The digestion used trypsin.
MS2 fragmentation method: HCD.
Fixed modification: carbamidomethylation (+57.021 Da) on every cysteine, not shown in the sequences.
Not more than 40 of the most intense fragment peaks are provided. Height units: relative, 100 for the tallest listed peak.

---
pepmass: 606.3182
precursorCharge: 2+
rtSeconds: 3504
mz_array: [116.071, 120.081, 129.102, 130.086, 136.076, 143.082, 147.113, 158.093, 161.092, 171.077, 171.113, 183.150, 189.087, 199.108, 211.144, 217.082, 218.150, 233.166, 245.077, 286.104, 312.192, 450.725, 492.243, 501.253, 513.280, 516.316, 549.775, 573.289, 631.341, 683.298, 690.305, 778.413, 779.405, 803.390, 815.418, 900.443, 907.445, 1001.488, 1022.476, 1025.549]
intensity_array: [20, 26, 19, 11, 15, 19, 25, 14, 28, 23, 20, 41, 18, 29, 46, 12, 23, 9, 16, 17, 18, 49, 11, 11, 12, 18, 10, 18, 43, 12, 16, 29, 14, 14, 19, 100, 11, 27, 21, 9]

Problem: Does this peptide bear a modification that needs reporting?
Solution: No, there is none to report.

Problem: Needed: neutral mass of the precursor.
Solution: 1210.622 Da = 2 × (m/z − 1.00728).

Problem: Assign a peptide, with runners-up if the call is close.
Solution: LPTPLENNDAK
Confidence in the match: 99%
Competing matches: none found

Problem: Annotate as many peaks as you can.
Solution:
900.443: y8
450.725: y8++
211.144: b2
183.150: a2
199.108: PT internal
1001.488: y9
147.113: y1
218.150: y2
171.113: PT-CO internal
129.102: y1-H2O
312.192: b3
690.305: y6
803.390: y7
683.298: PLENND internal
492.243: y9-H2O++
501.253: y9++
130.086: y1-NH3
549.775: y10++

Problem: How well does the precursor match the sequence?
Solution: +2.0 ppm, based on a calculated m/z of 606.3170.

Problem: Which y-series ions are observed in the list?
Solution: y1, y2, y6, y7, y8, y9 and y10.